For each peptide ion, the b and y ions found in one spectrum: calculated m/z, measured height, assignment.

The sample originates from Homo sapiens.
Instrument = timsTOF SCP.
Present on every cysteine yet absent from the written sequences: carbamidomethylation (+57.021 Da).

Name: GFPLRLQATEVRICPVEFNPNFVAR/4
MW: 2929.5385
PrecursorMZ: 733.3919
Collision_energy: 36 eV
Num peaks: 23
345.224 229 y3
352.198 205 y6 2+
406.742 187 b7 2+
415.234 125 b4
442.261 151 b8 2+
492.293 372 y4
606.336 65 y5
684.419 101 b6
684.891 200 b12 2+
703.389 999 y6
725.351 156 y12 2+
741.433 109 b13 2+
812.478 193 b7
817.432 232 y7
821.448 75 b14 2+
883.515 122 b8
909.478 154 y15 2+
919.509 216 b16 2+
964.500 130 y8
984.030 125 b17 2+
984.562 125 b9
1057.564 109 b18 2+
1114.586 216 b19 2+

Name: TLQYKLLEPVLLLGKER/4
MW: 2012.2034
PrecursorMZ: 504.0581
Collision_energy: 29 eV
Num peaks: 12
304.162 388 y2
358.227 503 y6 2+
414.769 661 y7 2+
432.257 172 y3
489.278 618 y4
512.829 884 y9 2+
577.351 489 y10 2+
602.362 374 y5
634.356 65 b5
715.446 999 y6
747.440 165 b6
828.530 474 y7

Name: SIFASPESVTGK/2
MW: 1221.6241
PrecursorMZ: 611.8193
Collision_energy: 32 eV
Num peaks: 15
201.123 298 b2
305.182 377 y3
348.192 359 b3
404.250 228 y4
419.229 140 b4
491.282 39 y5
506.261 149 b5
603.314 329 b6
620.325 39 y6
717.378 999 y7
804.410 456 y8
819.388 171 b8
875.447 324 y9
918.457 184 b9
1022.515 127 y10

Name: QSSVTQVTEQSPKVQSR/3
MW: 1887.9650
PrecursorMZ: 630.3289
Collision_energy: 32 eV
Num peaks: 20
216.098 877 b2
262.151 754 y2
303.130 754 b3
357.716 509 y6 2+
390.210 565 y3
465.262 669 y8 2+
489.278 179 y4
580.307 622 y10 2+
617.373 283 y5
629.841 622 y11 2+
693.870 801 y12 2+
714.426 999 y6
730.373 744 b7
744.394 659 y13 2+
801.458 349 y7
814.418 698 b15 2+
831.421 584 b8
837.444 490 y15 2+
857.934 424 b16 2+
929.516 311 y8

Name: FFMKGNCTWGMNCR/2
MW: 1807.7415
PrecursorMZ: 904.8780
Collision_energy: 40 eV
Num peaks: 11
295.144 999 b2
426.185 592 b3
449.193 654 y3
554.280 333 b4
611.301 691 b5
637.254 333 y5
823.334 691 y6
924.381 691 y7
1084.412 173 y8
1172.502 789 b9
1255.477 777 y10

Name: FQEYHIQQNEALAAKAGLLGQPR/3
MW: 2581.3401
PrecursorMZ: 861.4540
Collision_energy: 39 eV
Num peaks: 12
276.134 848 b2
457.252 999 y4
568.240 547 b4
570.336 643 y5
694.815 315 b11 2+
705.299 602 b5
786.876 958 b13 2+
811.478 164 y8
886.442 630 b15 2+
939.573 794 y9
1074.500 465 b8
1154.114 342 y21 2+

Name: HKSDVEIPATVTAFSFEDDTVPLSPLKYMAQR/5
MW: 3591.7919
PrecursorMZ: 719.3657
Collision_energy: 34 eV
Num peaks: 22
266.161 659 b2
353.193 699 b3
374.215 359 y3
405.211 912 b7 2+
453.738 572 b8 2+
505.255 252 y4
539.780 495 b10 2+
547.295 504 y9 2+
652.363 999 y11 2+
668.318 194 y5
675.357 466 b13 2+
696.331 485 b6
748.891 601 b14 2+
796.413 407 y6
809.415 369 b7
809.935 97 y14 2+
867.448 514 y15 2+
906.468 650 b8
931.969 562 y16 2+
1006.550 572 y8
1049.020 446 y18 2+
1093.582 475 y9

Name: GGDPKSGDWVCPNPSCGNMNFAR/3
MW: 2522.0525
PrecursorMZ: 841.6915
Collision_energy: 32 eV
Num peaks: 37
230.077 90 b3
246.156 188 y2
393.224 248 y3
450.696 130 b9 2+
455.225 152 b5
485.205 319 y8 2+
500.230 190 b10 2+
507.267 130 y4
542.257 208 b6
577.247 873 y10 2+
580.245 111 b11 2+
599.278 122 b7
628.772 158 b12 2+
634.269 113 y11 2+
638.308 171 y5
682.795 999 y12 2+
685.793 233 b13 2+
714.305 310 b8
734.320 135 b14 2+
752.351 120 y6
762.811 421 y13 2+
777.836 171 b15 2+
809.372 146 y7
812.345 182 y14 2+
857.851 86 b16 2+
886.362 113 b17 2+
900.385 139 b9
905.385 161 y15 2+
969.403 34 y8
999.453 222 b10
1056.435 17 y9
1147.499 75 y20 2+
1153.488 126 y10
1159.484 163 b11
1267.531 19 y11
1364.583 41 y12
1370.579 43 b13

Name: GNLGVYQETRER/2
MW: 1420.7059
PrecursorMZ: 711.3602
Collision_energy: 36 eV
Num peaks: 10
304.162 786 y2
342.177 653 b4
441.246 786 b5
460.263 280 y3
561.310 453 y4
604.309 999 b6
690.353 280 y5
818.411 280 y6
981.475 426 y7
1250.649 306 y10

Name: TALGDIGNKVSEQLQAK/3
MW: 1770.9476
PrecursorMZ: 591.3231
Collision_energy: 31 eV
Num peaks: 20
286.176 999 b3
346.208 591 y3
458.225 299 b5
459.293 321 y4
485.272 423 b10 2+
571.309 547 b6
587.351 591 y5
601.330 503 y11 2+
628.330 146 b7
657.872 255 y12 2+
715.386 226 y13 2+
716.394 357 y6
742.373 532 b8
743.897 474 y14 2+
800.439 372 y15 2+
803.426 372 y7
835.957 707 y16 2+
870.468 211 b9
902.494 481 y8
1030.589 73 y9

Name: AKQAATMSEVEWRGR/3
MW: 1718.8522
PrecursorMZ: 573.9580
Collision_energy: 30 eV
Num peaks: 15
328.198 502 b3
388.242 206 y3
399.235 151 b4
466.241 351 y7 2+
470.272 182 b5
509.757 690 y8 2+
571.320 54 b6
574.321 236 y4
575.277 454 y9 2+
661.320 400 y11 2+
696.838 999 y12 2+
702.360 139 b7
760.867 502 y13 2+
802.432 73 y6
1018.506 121 y8